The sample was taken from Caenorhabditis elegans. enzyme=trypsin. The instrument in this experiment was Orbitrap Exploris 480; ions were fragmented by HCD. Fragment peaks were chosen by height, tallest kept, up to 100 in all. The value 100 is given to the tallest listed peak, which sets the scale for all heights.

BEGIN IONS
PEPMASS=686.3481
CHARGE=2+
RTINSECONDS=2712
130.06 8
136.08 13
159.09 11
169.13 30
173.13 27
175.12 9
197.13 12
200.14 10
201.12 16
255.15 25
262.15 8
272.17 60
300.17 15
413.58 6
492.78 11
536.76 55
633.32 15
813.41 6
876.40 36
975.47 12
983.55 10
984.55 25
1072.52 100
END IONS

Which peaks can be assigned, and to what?
175.12: y1, 262.15: y2, 633.32: y5, 876.40: y7, 975.47: y8, 1072.52: y9, 536.76: y9^2, 300.17: b2, 272.17: a2, 169.13: int(PV-28), 197.13: int(PV), 159.09: imm. W

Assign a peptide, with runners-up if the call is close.
1) WLPVNELEESR, probability 99%